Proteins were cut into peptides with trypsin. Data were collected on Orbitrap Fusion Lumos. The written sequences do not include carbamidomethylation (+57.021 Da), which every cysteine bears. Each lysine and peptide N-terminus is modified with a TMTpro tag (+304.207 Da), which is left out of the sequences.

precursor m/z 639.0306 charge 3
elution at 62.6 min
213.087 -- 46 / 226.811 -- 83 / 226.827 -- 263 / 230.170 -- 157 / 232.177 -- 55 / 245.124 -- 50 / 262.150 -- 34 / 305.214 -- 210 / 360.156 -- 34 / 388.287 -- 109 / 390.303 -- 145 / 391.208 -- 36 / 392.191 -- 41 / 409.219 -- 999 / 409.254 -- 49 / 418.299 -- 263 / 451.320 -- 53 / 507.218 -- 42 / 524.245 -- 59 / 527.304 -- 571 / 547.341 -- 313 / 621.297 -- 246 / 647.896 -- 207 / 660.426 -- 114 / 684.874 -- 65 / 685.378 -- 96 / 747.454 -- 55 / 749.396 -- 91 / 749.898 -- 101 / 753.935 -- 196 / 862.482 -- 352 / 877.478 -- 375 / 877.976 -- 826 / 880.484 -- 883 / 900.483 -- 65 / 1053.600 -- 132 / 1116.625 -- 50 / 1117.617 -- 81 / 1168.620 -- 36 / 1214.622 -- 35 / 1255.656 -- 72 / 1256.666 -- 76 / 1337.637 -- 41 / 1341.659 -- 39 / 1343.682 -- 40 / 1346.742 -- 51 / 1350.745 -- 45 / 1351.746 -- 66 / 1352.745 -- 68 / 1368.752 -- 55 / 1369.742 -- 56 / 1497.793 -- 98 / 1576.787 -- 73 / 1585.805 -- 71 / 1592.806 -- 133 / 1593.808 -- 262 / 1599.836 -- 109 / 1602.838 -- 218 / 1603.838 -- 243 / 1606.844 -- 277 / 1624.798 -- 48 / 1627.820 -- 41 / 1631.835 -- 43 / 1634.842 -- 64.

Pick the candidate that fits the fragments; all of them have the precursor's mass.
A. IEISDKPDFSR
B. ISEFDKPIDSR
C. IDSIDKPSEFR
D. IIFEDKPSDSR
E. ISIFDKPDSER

IEISDKPDFSR (A).

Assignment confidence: confident, 99%
Fragment ions: internal PD = 213.087, y2-NH3 = 245.124, y2 = 262.150, whole tag = 305.214, internal PDF = 360.156, a1 = 390.303, y3-H2O = 391.208, y3-NH3 = 392.191, y3 = 409.219, b1 = 418.299, y4-NH3 = 507.218, y4 = 524.245, y6 2+ = 527.304, b2 = 547.341, y5 = 621.297, b6 2+ = 647.896, b3 = 660.426, y9 2+ = 684.874, y9 2+ isotope = 685.378, b4 = 747.454, y10 2+ = 749.396, y10 2+ isotope = 749.898, b8 2+ = 753.935, b5 = 862.482, y6 = 1053.600, y7 = 1168.620, y8 = 1255.656, y8 isotope = 1256.666, y9 = 1368.752, y10 = 1497.793